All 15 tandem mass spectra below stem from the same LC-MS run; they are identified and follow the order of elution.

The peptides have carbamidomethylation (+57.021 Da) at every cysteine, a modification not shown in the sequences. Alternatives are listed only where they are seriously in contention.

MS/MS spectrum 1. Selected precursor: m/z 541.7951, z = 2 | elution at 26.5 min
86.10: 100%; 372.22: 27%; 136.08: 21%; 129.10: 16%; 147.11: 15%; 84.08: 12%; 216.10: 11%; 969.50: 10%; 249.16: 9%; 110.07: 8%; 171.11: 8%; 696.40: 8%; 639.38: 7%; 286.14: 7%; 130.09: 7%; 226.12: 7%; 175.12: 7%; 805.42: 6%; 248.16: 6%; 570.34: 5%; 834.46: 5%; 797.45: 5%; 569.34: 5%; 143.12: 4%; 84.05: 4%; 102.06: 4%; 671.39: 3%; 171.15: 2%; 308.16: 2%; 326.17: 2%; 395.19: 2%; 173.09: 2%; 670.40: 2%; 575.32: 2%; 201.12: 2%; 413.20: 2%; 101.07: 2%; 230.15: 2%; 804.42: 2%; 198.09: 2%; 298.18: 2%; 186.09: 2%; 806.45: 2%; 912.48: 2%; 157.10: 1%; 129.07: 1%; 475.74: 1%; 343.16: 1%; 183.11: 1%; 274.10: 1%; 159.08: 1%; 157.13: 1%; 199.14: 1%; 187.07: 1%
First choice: IGDTGPGLPQK (confidence 0.99)
Molecular formula: C47H79N13O16 | Protein: histidine kinase (Pden_0871, A1B0D8) | Location: 398-408
Ion assignments: 147.11 = y1, 372.22 = y3, 639.38 = y6, 696.40 = y7, 797.45 = y8, 912.48 = y9, 969.50 = y10, 171.11 = b2, 286.14 = b3, 129.10 = y1-H2O, 130.09 = y1-NH3, 143.12 = a2, 159.08 = internal-TG, 226.12 = internal-PQ, 274.10 = internal-GDT, 84.05 = Q-NH3 immonium, 84.08 = K-NH3 immonium, 86.10 = L/I immonium, 101.07 = Q immonium

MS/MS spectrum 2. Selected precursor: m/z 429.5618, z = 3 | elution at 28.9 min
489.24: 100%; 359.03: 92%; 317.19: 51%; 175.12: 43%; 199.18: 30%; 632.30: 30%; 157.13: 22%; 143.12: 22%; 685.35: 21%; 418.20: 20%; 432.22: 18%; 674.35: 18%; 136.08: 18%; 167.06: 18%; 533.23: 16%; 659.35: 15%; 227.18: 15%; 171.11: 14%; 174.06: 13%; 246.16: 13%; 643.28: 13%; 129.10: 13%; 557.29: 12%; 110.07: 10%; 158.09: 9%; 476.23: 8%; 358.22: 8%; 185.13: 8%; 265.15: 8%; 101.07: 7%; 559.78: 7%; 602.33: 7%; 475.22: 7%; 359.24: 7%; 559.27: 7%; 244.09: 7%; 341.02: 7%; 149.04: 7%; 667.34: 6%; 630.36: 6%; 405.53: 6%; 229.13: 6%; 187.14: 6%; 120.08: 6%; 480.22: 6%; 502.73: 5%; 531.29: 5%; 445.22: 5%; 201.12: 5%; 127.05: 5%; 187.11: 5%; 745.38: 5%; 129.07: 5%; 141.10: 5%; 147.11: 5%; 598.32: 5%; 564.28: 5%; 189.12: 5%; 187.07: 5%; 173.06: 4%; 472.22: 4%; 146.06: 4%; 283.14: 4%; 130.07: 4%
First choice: DKLEAAGLGDAAR (confidence 0.98)
Molecular formula: C53H91N17O20 | Protein: Malate dehydrogenase (Oxaloacetate-decarboxylating) (NADP(+)), Phosphate acetyltransferase (Pden_0848, A1B0B6) | Location: 487-499
Ion assignments: 175.12 = y1, 246.16 = y2, 317.19 = y3, 432.22 = y4, 489.24 = y5, 602.33 = y6, 659.35 = y7, 557.29 = b5, 685.35 = b7, 158.09 = y1-NH3, 229.13 = y2-NH3, 472.22 = y5-NH3, 667.34 = b7-H2O, 244.09 = internal-GDA

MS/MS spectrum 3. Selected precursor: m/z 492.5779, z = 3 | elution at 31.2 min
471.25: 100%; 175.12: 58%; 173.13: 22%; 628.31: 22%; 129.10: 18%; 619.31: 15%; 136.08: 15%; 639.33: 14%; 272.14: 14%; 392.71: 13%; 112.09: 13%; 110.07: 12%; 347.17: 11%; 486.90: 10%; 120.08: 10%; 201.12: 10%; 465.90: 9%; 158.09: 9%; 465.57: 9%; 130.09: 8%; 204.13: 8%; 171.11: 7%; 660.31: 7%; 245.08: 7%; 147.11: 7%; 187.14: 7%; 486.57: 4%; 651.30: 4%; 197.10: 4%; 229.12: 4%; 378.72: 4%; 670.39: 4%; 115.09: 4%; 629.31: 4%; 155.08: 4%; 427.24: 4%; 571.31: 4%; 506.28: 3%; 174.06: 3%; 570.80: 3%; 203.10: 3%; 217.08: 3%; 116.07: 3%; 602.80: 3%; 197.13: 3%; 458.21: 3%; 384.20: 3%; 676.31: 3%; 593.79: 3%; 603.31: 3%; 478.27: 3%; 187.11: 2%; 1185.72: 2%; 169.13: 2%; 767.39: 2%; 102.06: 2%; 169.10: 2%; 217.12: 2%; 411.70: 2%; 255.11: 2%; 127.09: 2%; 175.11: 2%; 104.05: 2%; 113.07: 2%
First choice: RDWLGRPGTM[Oxidation]DR (confidence 0.98)
Molecular formula: C61H98N22O19S | Protein: DUF4910 domain-containing protein (Pden_0089, A1AY62) | Location: 255-266
Ion assignments: 175.12 = y1, 602.80 = y10++, 660.31 = y11++, 272.14 = b2, 458.21 = b3, 571.31 = b4, 628.31 = b5, 392.71 = b6++, 593.79 = b10++, 651.30 = b11++, 158.09 = y1-NH3, 570.80 = y10-CH4SO++, 255.11 = b2-NH3, 767.39 = b6-NH3, 384.20 = b6-NH3++, 471.25 = parent-CH4SO+++, 486.57 = parent-H2O+++, 486.90 = parent-NH3+++, 104.05 = M immonium, 112.09 = R-NH3 immonium

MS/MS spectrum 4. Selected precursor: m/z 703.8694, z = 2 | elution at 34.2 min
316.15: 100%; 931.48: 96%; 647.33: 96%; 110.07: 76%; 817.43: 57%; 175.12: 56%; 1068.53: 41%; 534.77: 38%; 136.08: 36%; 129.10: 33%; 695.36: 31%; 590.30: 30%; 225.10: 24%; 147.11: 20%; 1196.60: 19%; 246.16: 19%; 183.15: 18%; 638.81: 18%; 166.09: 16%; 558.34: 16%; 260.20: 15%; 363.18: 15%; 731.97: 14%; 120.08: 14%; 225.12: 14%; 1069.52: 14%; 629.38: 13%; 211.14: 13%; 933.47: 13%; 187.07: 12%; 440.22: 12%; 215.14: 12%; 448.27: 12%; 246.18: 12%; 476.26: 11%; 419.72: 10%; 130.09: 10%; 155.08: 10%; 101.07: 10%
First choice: LPGAHNGMAALQAR (confidence 0.99)
Molecular formula: C59H99N21O17S | Protein: Methylisocitrate lyase (Pden_1346, A1B1Q6) | Location: 31-44
Ion assignments: 175.12 = y1, 246.16 = y2, 558.34 = y5, 629.38 = y6, 817.43 = y8, 931.48 = y9, 1068.53 = y10, 534.77 = y10++, 1196.60 = y12, 211.14 = b2, 476.26 = b5, 590.30 = b6, 647.33 = b7, 638.81 = y13-NH3++, 183.15 = a2, 448.27 = a5, 695.36 = parent-NH3++, 155.08 = internal-PG, 363.18 = internal-PGAH, 101.07 = Q immonium, 110.07 = H immonium

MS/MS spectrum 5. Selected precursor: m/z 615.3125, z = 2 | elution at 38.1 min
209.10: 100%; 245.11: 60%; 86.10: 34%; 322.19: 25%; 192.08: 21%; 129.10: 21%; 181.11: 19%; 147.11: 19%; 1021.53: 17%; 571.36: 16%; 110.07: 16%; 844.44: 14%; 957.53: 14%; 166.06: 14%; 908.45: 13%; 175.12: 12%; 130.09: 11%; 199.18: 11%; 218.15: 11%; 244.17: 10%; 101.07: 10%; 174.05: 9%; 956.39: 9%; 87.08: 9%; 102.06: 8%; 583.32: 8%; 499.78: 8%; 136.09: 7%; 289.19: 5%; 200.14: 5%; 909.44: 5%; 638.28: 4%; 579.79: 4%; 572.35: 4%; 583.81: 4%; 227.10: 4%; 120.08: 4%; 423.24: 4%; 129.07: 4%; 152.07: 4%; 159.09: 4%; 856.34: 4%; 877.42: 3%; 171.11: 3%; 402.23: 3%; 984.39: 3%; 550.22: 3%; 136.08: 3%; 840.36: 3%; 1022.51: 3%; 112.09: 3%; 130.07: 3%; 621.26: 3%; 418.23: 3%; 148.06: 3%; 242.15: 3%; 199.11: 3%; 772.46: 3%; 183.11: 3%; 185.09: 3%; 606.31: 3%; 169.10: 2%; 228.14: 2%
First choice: AHLTM[Oxidation]LEEAAK (confidence 0.99)
Molecular formula: C52H88N14O18S | Protein: Threonine--tRNA ligase (thrS, A1B0M2) | Location: 235-245
Ion assignments: 147.11 = y1, 218.15 = y2, 289.19 = y3, 418.23 = y4, 1021.53 = y9, 209.10 = b2, 322.19 = b3, 423.24 = b4, 129.10 = y1-H2O, 130.09 = y1-NH3, 200.14 = y2-H2O, 844.44 = y8-CH4SO, 957.53 = y9-CH4SO, 181.11 = a2, 583.32 = parent-CH4SO++, 606.31 = parent-H2O++, 86.10 = L/I immonium, 102.06 = E immonium, 110.07 = H immonium

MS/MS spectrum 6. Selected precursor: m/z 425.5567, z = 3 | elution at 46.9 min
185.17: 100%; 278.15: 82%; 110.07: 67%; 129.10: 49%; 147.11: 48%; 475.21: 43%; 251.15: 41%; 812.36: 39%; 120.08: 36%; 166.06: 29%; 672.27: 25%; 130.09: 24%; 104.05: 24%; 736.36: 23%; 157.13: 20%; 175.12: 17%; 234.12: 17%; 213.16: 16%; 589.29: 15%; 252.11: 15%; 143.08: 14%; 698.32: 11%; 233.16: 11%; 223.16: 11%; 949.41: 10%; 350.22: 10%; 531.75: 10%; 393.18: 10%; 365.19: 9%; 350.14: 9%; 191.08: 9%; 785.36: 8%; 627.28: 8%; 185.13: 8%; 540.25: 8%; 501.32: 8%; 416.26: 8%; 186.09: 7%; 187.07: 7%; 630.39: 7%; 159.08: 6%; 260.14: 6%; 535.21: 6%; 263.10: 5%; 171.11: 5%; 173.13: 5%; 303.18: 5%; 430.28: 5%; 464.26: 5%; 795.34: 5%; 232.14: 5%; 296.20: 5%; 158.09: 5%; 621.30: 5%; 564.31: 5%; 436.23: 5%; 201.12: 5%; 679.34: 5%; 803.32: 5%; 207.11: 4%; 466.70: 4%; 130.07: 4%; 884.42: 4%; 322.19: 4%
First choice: LVIHNASFDMK (confidence 0.99)
Molecular formula: C57H91N15O16S | Protein: DNA polymerase III subunit epsilon (dnaQ, A1B5V5) | Location: 87-97
Ion assignments: 147.11 = y1, 278.15 = y2, 393.18 = y3, 540.25 = y4, 627.28 = y5, 698.32 = y6, 812.36 = y7, 475.21 = y8++, 531.75 = y9++, 213.16 = b2, 129.10 = y1-H2O, 130.09 = y1-NH3, 260.14 = y2-H2O, 795.34 = y7-NH3, 466.70 = y8-NH3++, 185.17 = a2, 158.09 = internal-NA-CO, 159.08 = internal-AS, 186.09 = internal-NA, 223.16 = internal-IH-CO, 251.15 = internal-IH, 252.11 = internal-HN, 263.10 = internal-FD, 350.14 = internal-SFD, 350.22 = internal-VIH, 365.19 = internal-IHN, 436.23 = internal-IHNA, 464.26 = internal-VIHN, 104.05 = M immonium, 110.07 = H immonium, 120.08 = F immonium

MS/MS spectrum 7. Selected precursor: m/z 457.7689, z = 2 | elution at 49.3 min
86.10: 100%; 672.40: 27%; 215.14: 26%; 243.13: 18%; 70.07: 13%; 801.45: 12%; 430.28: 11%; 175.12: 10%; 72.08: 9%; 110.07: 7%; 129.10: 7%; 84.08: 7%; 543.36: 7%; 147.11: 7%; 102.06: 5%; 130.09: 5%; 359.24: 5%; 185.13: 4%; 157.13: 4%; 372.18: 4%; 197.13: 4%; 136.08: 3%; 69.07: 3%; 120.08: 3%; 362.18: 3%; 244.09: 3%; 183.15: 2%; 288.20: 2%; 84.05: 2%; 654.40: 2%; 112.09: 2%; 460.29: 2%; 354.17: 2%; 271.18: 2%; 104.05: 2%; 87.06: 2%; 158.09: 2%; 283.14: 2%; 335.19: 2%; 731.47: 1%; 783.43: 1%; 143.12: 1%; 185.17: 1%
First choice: IEELAALR (confidence 0.98)
Molecular formula: C40H71N11O13
Ion assignments: 175.12 = y1, 288.20 = y2, 359.24 = y3, 430.28 = y4, 543.36 = y5, 672.40 = y6, 801.45 = y7, 243.13 = b2, 372.18 = b3, 158.09 = y1-NH3, 271.18 = y2-NH3, 654.40 = y6-H2O, 783.43 = y7-H2O, 354.17 = b3-H2O, 215.14 = a2, 157.13 = internal-LA-CO, 185.13 = internal-LA, 84.05 = E-H2O immonium, 86.10 = L/I immonium, 102.06 = E immonium, 112.09 = R-NH3 immonium

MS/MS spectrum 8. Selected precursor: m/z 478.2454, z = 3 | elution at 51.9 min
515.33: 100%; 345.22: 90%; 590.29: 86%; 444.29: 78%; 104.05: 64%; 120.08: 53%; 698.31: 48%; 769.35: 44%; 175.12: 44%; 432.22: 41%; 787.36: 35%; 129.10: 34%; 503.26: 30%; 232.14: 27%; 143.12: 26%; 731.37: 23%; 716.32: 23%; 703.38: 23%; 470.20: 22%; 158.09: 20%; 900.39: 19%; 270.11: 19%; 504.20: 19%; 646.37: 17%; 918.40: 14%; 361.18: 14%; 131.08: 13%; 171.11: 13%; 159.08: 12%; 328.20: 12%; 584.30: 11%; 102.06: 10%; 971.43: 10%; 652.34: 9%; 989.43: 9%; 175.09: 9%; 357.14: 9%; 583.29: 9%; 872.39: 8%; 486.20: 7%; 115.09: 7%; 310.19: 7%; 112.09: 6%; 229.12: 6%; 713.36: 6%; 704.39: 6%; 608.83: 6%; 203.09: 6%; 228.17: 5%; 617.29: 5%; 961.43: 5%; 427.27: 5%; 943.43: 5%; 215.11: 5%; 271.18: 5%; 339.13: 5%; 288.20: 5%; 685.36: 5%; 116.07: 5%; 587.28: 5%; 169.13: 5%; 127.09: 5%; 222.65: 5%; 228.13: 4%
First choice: ESDRIDAMAVGLR (confidence 0.99)
Molecular formula: C58H101N19O21S | Protein: 3-phosphoshikimate 1-carboxyvinyltransferase (aroA, A1B474) | Location: 354-366
Ion assignments: 175.12 = y1, 288.20 = y2, 345.22 = y3, 444.29 = y4, 222.65 = y4++, 515.33 = y5, 646.37 = y6, 608.83 = y11++, 652.34 = y12++, 716.32 = b6, 787.36 = b7, 918.40 = b8, 989.43 = b9, 158.09 = y1-NH3, 271.18 = y2-NH3, 328.20 = y3-NH3, 427.27 = y4-NH3, 470.20 = b4-H2O, 583.29 = b5-H2O, 698.31 = b6-H2O, 769.35 = b7-H2O, 900.39 = b8-H2O, 971.43 = b9-H2O, 102.06 = a1, 143.12 = internal-AV-CO, 171.11 = internal-AV, 175.09 = internal-AM-CO, 203.09 = internal-AM, 228.13 = internal-AVG, 229.12 = internal-ID, 104.05 = M immonium, 112.09 = R-NH3 immonium

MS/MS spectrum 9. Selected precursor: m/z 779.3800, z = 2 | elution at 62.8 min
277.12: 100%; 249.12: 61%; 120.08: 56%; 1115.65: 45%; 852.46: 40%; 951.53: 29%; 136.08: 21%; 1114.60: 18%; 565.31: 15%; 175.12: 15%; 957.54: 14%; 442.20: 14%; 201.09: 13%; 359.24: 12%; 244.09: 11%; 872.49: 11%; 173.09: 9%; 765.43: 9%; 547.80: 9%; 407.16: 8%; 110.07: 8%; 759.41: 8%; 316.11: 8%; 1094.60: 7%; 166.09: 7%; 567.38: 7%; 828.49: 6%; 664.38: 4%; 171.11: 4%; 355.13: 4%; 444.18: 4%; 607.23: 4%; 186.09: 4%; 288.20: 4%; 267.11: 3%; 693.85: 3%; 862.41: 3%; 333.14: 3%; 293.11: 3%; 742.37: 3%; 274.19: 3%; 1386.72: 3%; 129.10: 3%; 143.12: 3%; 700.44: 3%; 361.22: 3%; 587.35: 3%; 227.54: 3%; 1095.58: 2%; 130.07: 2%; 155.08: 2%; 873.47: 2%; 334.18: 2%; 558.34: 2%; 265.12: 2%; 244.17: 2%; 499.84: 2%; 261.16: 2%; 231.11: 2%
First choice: AEDQYVSTVGFSVR (confidence 0.99)
Molecular formula: C68H104N18O24
Ion assignments: 175.12 = y1, 274.19 = y2, 361.22 = y3, 565.31 = y5, 664.38 = y6, 765.43 = y7, 852.46 = y8, 951.53 = y9, 1114.60 = y10, 201.09 = b2, 316.11 = b3, 444.18 = b4, 607.23 = b5, 173.09 = a2, 334.18 = internal-FSV, 407.16 = internal-DQY, 120.08 = F immonium, 136.08 = Y immonium

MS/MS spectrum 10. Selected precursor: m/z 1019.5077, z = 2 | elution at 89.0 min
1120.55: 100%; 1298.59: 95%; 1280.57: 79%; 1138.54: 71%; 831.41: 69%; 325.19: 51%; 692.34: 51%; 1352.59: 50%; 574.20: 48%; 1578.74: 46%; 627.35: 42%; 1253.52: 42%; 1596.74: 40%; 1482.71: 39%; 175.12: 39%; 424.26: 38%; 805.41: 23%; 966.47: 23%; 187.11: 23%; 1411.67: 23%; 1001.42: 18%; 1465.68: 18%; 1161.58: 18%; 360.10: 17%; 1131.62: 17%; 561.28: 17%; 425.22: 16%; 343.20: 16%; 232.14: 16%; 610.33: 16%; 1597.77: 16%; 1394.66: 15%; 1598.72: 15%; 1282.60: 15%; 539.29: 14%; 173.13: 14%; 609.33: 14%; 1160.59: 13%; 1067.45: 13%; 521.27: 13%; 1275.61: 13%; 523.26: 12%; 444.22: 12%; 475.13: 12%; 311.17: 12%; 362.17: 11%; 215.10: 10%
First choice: AGITVNAICP[Oxidation]GYIGTEMVR (confidence 0.90) / AGITVNAICPGYIGTEM[Oxidation]VR (confidence 0.05)
Molecular formula: C87H144N24O28S2 | Protein: Acetoacetyl-CoA reductase (phaB, P50204) | Location: 168-186
Ion assignments for the leading candidate: 175.12 = y1, 692.34 = y6, 805.41 = y7, 1138.54 = y10, 1298.59 = y11, 1411.67 = y12, 1482.71 = y13, 1596.74 = y14, 343.20 = b4, 627.35 = b7, 1120.55 = y10-H2O, 1280.57 = y11-H2O, 1394.66 = y12-NH3, 1465.68 = y13-NH3, 1578.74 = y14-H2O, 325.19 = b4-H2O, 424.26 = b5-H2O, 539.29 = b6-NH3, 609.33 = b7-H2O, 610.33 = b7-NH3
Apparently also in the isolation window: DVDDEIVDADFEDLGEDK (2+), giving 215.10 = b2, 561.28 = y5, 574.20 = b5, 1067.45 = y9, 1253.52 = y11, 1352.59 = y12

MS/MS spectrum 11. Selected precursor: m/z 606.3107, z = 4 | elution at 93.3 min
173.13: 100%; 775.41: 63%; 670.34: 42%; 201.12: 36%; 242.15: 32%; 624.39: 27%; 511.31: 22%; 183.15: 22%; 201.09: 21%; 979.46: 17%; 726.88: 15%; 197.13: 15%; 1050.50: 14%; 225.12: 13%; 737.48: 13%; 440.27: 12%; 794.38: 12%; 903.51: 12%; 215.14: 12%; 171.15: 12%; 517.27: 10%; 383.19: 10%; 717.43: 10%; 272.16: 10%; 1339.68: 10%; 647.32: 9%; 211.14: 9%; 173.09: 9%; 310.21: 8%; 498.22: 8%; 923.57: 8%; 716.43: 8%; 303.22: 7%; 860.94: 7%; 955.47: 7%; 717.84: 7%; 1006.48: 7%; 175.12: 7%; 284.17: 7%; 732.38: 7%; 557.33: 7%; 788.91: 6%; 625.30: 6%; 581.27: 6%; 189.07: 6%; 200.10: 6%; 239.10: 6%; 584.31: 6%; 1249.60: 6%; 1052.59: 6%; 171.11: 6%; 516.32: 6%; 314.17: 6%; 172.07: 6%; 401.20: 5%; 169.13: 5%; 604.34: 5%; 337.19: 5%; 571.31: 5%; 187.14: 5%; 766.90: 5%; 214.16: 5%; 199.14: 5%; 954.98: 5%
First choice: SLAELGMGNPLGDDEWLLAHRK (confidence 0.99)
Molecular formula: C106H168N30O33S | Protein: Probable branched-chain-amino-acid aminotransferase (Pden_0798, A1B066) | Location: 56-77
Ion assignments: 303.22 = y2, 440.27 = y3, 511.31 = y4, 624.39 = y5, 737.48 = y6, 923.57 = y7, 1052.59 = y8, 584.31 = y9++, 1339.68 = y11, 670.34 = y11++, 726.88 = y12++, 775.41 = y13++, 517.27 = y13+++, 860.94 = y15++, 954.98 = y17++, 201.12 = b2, 272.16 = b3, 401.20 = b4, 571.31 = b6, 766.90 = y13-NH3++, 383.19 = b4-H2O, 173.13 = a2, 171.11 = internal-LG, 172.07 = internal-GN, 173.09 = internal-AE-CO, 183.15 = internal-PL-CO, 189.07 = internal-GM, 201.09 = internal-AE, 211.14 = internal-PL, 314.17 = internal-LAE, 498.22 = internal-PLGDD, 955.47 = y17++ isotope
Apparently also in the isolation window: IQLTLAQAGQFYAEHK (3+), giving 242.15 = b2, 284.17 = y2, 647.32 = y5, 794.38 = y6, 979.46 = y8, 1050.50 = y9, 1249.60 = y11

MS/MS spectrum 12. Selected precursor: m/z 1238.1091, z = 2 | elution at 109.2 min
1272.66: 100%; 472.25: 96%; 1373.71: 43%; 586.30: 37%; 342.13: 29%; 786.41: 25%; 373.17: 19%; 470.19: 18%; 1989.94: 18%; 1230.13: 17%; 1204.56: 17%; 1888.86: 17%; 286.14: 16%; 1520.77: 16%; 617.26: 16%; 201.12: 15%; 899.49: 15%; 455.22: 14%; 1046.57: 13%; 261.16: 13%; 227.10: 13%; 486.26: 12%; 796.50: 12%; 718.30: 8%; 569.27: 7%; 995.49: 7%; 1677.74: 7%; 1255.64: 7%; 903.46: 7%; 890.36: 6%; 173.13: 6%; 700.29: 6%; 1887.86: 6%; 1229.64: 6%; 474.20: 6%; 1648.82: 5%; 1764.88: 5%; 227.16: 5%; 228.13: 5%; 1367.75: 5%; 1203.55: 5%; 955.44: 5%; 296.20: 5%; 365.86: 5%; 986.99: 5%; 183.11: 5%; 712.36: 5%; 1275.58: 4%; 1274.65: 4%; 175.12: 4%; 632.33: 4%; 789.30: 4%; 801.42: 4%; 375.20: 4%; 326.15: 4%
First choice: ISIGDPEDQFTPEFLSLNPNNK (confidence 0.99)
Molecular formula: C110H167N27O38 | Protein: Glutathione S-transferase, N-terminal domain (Pden_2264, A1B4B2) | Location: 55-76
Ion assignments: 261.16 = y2, 375.20 = y3, 472.25 = y4, 586.30 = y5, 786.41 = y7, 899.49 = y8, 1046.57 = y9, 1272.66 = y11, 1373.71 = y12, 1520.77 = y13, 1648.82 = y14, 1989.94 = y17, 995.49 = y17++, 201.12 = b2, 486.26 = b5, 712.36 = b7, 955.44 = b9, 1203.55 = b11, 455.22 = y4-NH3, 569.27 = y5-NH3, 1255.64 = y11-NH3, 183.11 = b2-H2O, 296.20 = b3-H2O, 173.13 = a2, 227.10 = internal-PE, 286.14 = internal-IGD, 326.15 = internal-NPN, 342.13 = internal-DPE, 373.17 = internal-SIGD, 470.19 = internal-PEDQ, 617.26 = internal-PEDQF, 718.30 = internal-PEDQFT
Apparently also in the isolation window: LNMDLPITDWAGEDGVDQDTIR (2+), giving 175.12 = y1, 228.13 = b2, 474.20 = b4, 632.33 = y5, 903.46 = y8, 1275.58 = y12, 1677.74 = y15, 1887.86 = y17

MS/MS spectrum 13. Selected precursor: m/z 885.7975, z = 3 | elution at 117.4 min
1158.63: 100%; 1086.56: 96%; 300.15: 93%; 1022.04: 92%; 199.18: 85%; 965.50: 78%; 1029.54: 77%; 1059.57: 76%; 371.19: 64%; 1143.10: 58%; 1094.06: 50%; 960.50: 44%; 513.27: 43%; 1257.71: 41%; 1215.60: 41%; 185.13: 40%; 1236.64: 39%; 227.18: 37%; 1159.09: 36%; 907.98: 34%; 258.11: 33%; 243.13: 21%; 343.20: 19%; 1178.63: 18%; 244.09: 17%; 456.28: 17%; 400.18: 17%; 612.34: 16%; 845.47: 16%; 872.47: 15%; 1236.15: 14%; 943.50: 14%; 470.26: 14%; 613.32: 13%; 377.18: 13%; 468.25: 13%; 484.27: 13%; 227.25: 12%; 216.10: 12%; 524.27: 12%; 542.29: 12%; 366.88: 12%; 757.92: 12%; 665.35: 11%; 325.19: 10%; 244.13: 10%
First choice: LADALEIDATELASDREEALIGALR (confidence 0.90)
Molecular formula: C113H191N31O42 | Protein: Helix-turn-helix domain protein (Pden_1785, A1B2Y8) | Location: 62-86
Ion assignments: 665.35 = y12++, 872.47 = y16++, 907.98 = y17++, 965.50 = y18++, 1022.04 = y19++, 1086.56 = y20++, 1143.10 = y21++, 1178.63 = y22++, 1236.15 = y23++, 185.13 = b2, 300.15 = b3, 371.19 = b4, 484.27 = b5, 613.32 = b6, 343.20 = a4, 456.28 = a5, 258.11 = internal-ADA

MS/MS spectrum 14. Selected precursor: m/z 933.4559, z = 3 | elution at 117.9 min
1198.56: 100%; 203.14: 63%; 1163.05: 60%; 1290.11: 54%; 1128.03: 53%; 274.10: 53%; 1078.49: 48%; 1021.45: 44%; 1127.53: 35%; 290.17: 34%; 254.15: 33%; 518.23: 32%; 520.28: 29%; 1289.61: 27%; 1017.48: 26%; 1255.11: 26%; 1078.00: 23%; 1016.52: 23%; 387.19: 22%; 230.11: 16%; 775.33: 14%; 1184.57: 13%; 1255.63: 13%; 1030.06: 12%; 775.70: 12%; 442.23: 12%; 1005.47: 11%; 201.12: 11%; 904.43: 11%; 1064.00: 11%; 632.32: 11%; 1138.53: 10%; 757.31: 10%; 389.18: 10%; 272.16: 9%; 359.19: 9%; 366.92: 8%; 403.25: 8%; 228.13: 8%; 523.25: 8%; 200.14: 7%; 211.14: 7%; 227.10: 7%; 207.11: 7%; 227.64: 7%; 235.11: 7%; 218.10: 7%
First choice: TGDLMGAEGGKPVSTAEMGDHIVAALSAL (confidence 0.90)
Molecular formula: C118H196N32O42S2 | Protein: 3-isopropylmalate dehydrogenase (leuB, A1AZ60) | Location: 345-373
Ion assignments: 203.14 = y2, 290.17 = y3, 403.25 = y4, 274.10 = b3, 387.19 = b4, 518.23 = b5, 775.33 = b8, 1017.48 = b11, 1021.45 = b21++, 1078.00 = b22++, 1127.53 = b23++, 1163.05 = b24++, 1198.56 = b25++, 1255.11 = b26++, 272.16 = y3-H2O, 757.31 = b8-H2O, 1289.61 = b27-H2O++, 1290.11 = b27-NH3++, 359.19 = a4, 201.12 = internal-LS, 1078.49 = b22++ isotope, 1128.03 = b23++ isotope

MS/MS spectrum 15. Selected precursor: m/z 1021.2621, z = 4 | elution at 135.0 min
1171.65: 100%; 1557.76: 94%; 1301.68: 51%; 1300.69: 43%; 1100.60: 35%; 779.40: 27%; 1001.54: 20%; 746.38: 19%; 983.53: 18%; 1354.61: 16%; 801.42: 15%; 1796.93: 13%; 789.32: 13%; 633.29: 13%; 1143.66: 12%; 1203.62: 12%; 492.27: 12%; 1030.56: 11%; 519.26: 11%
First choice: RPEITGFISVAPPANMYDFSFLAPCPSSGLIINGTADR (confidence 0.90)
Molecular formula: C183H281N47O55S2 | Protein: Serine aminopeptidase S33 domain-containing protein (Pden_2959, A1B699) | Location: 121-158
Ion assignments: 519.26 = y5, 633.29 = y6, 746.38 = y7, 1203.62 = y12, 1300.69 = y13, 1557.76 = y15, 779.40 = y15++, 801.42 = b7, 1001.54 = b9, 1100.60 = b10, 1171.65 = b11, 983.53 = b9-H2O, 492.27 = b9-H2O++, 1143.66 = a11, 1301.68 = y13 isotope

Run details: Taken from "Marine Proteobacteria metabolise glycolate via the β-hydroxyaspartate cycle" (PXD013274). Taxonomy: Paracoccus denitrificans PD1222. Proteolysis was carried out with trypsin. Note that the instrument was Q Exactive.